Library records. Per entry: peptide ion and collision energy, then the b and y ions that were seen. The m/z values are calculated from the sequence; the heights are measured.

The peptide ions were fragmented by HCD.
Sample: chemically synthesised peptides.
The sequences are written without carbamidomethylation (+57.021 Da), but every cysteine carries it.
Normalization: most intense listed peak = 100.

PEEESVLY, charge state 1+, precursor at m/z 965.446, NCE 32
	182.081;1.0 "y1"
	227.103;65.0 "b2"
	295.165;6.0 "y2"
	356.145;100.0 "b3"
	485.188;77.0 "b4"
	572.220;52.0 "b5"
	671.288;15.0 "b6"
	739.351;2.0 "y6"
	784.372;4.0 "b7"

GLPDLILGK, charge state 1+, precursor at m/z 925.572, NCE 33
	147.113;8.0 "y1"
	171.113;3.0 "b2"
	204.134;19.0 "y2"
	317.218;58.0 "y3"
	383.193;23.0 "b4"
	430.302;27.0 "y4"
	496.277;100.0 "b5"
	543.386;19.0 "y5"
	609.361;77.0 "b6"
	658.413;2.0 "y6"
	722.445;14.0 "b7"
	755.466;61.0 "y7"
	779.466;5.0 "b8"
	868.550;2.0 "y8"

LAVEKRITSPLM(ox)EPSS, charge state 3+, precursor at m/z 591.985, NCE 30
	106.050;25.0 "y1"
	185.128;26.0 "b2"
	193.082;15.0 "y2"
	284.197;6.0 "b3"
	290.135;79.0 "y3"
	413.239;4.0 "b4"
	419.177;5.0 "y4"
	456.287;1.0 "b8^2"
	499.803;6.0 "b9^2"
	548.330;6.0 "b10^2"
	604.872;50.0 "b11^2"
	678.389;38.0 "b12^2"
	697.436;5.0 "b6"
	742.911;100.0 "b13^2"
	791.437;3.0 "b14^2"
	810.520;2.0 "b7"
	834.953;10.0 "b15^2"
	911.567;3.0 "b8"
	998.599;4.0 "b9"
	1208.736;3.0 "b11"

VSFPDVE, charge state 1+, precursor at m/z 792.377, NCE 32
	148.060;6.0 "y1"
	187.108;6.0 "b2"
	247.129;23.0 "y2"
	362.156;5.0 "y3"
	431.229;9.0 "b4"
	459.209;100.0 "y4"
	546.256;3.0 "b5"
	606.277;18.0 "y5"
	645.324;2.0 "b6"

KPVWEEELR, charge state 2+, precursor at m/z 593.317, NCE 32
	175.119;14.0 "y1"
	226.155;19.0 "b2"
	288.203;41.0 "y2"
	325.223;17.0 "b3"
	417.246;8.0 "y3"
	431.209;2.0 "y6^2"
	511.303;6.0 "b4"
	529.269;44.0 "y8^2"
	546.288;16.0 "y4"
	640.345;3.0 "b5"
	675.331;26.0 "y5"
	769.388;2.0 "b6"
	861.410;94.0 "y6"
	898.430;9.0 "b7"
	960.479;50.0 "y7"
	1011.515;2.0 "b8"
	1057.531;100.0 "y8"

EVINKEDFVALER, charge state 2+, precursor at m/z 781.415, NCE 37
	175.119;45.0 "y1"
	229.118;71.0 "b2"
	304.162;10.0 "y2"
	342.202;6.0 "b3"
	417.246;10.0 "y3"
	456.245;2.0 "b4"
	488.283;35.0 "y4"
	553.796;11.0 "y9^2"
	587.351;24.0 "y5"
	610.817;9.0 "y10^2"
	667.359;3.0 "y11^2"
	713.383;3.0 "b6"
	716.893;1.0 "y12^2"
	734.420;81.0 "y6"
	828.410;1.0 "b7"
	849.446;76.0 "y7"
	978.489;100.0 "y8"
	1106.584;41.0 "y9"
	1220.627;51.0 "y10"
	1333.711;18.0 "y11"

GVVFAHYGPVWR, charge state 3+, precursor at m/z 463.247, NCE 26
	157.097;15.0 "b2"
	175.119;2.0 "y1"
	256.166;4.0 "b3"
	279.163;1.0 "y4^2"
	361.198;2.0 "y2"
	457.735;31.0 "y7^2"
	493.254;24.0 "y8^2"
	557.319;5.0 "y4"
	566.788;49.0 "y9^2"
	607.311;1.0 "b11^2"
	614.341;21.0 "y5"
	616.322;100.0 "y10^2"
	777.404;19.0 "y6"
	914.463;4.0 "y7"
	985.500;3.0 "y8"

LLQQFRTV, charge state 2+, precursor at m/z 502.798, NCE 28
	118.086;25.0 "y1"
	219.134;8.0 "y2"
	227.175;23.0 "b2"
	355.234;6.0 "b3"
	375.235;9.0 "y3"
	389.714;15.0 "y6^2"
	444.259;5.0 "b7^2"
	522.303;25.0 "y4"
	650.362;55.0 "y5"
	778.421;100.0 "y6"
	891.505;18.0 "y7"

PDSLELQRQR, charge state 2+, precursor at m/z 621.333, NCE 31
	175.119;11.0 "y1"
	213.087;5.0 "b2"
	300.119;5.0 "b3"
	303.178;3.0 "y2"
	350.714;5.0 "y5^2"
	413.203;2.0 "b4"
	415.236;1.0 "y6^2"
	471.778;2.0 "y7^2"
	515.294;100.0 "y8^2"
	542.246;4.0 "b5"
	572.807;5.0 "y9^2"
	587.337;1.0 "y4"
	700.421;3.0 "y5"
	829.464;1.0 "y6"
	939.489;3.0 "b8"
	1067.548;4.0 "b9"

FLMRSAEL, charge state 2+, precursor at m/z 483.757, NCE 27
	132.102;20.0 "y1"
	261.160;17.0 "b2"
	410.223;2.0 "y7^2"
	418.210;7.0 "b7^2"
	548.301;3.0 "b4"
	575.315;3.0 "y5"
	635.333;3.0 "b5"
	706.355;100.0 "y6"
	819.439;19.0 "y7"
	835.413;46.0 "b7"

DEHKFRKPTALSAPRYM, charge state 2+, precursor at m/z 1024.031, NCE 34
	382.136;11.5 "b3"
	510.231;7.7 "b4"
	566.276;11.5 "y4"
	657.299;7.7 "b5"
	741.397;3.8 "b13^2"
	769.419;3.8 "y13^2"
	813.400;7.7 "b6"
	867.974;19.2 "b15^2"
	901.996;61.5 "y15^2"
	908.466;3.8 "y8"
	941.495;11.5 "b7"
	949.505;7.7 "b16^2"
	966.517;100.0 "y16^2"
	1106.566;23.1 "y10"
	1234.661;11.5 "y11"

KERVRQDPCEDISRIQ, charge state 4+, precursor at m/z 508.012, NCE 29
	147.076;5.0 "y1"
	252.150;2.0 "y4^2"
	260.160;2.0 "y2"
	304.839;6.0 "b7^3"
	308.692;5.0 "y5^2"
	337.189;2.0 "b8^3"
	390.533;8.0 "b9^3"
	416.262;9.0 "y3"
	433.547;11.0 "b10^3"
	456.754;67.0 "b7^2"
	471.889;43.0 "b11^3"
	503.294;100.0 "y4"
	505.281;7.0 "b8^2"
	559.269;9.0 "y9^2"
	585.296;15.0 "b9^2"
	590.629;8.0 "b14^3"
	591.300;4.0 "y14^3"
	616.378;27.0 "y5"
	628.323;3.0 "b15^3"
	649.817;14.0 "b10^2"
	707.331;85.0 "b11^2"
	731.405;20.0 "y6"
	763.873;2.0 "b12^2"
	860.447;5.0 "y7"
	912.501;2.0 "b7"

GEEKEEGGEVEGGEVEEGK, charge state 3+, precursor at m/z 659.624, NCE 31
	147.113;5.0 "y1"
	187.071;25.0 "b2"
	204.134;12.0 "y2"
	316.114;4.0 "b3"
	333.177;17.0 "y3"
	444.209;15.0 "b4"
	462.219;23.0 "y4"
	473.193;12.0 "b9^2"
	516.746;4.0 "y10^2"
	522.728;4.0 "b10^2"
	561.288;22.0 "y5"
	573.251;8.0 "b5"
	690.330;6.0 "y6"
	702.294;9.0 "b6"
	747.352;21.0 "y7"
	759.316;15.0 "b7"
	804.373;100.0 "y8"
	816.337;14.0 "b8"
	895.900;4.0 "y17^2"
	933.416;63.0 "y9"
	945.380;80.0 "b9"
	1032.484;8.0 "y10"
	1044.448;20.0 "b10"
	1173.491;2.0 "b11"

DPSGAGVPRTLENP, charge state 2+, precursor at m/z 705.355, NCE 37
	116.071;55.0 "y1"
	213.087;57.0 "b2"
	230.114;11.0 "y2"
	300.119;26.0 "b3"
	357.140;17.0 "b4"
	428.178;22.0 "b5"
	469.738;2.0 "b10^2"
	485.199;27.0 "b6"
	584.267;13.0 "b7"
	590.801;3.0 "b12^2"
	729.389;18.0 "y6"
	826.442;100.0 "y7"
	925.510;10.0 "y8"
	982.532;70.0 "y9"
	1051.553;2.0 "b11"
	1053.569;27.0 "y10"
	1110.590;52.0 "y11"
	1180.596;23.0 "b12"
	1197.622;43.0 "y12"
	1294.639;7.0 "b13"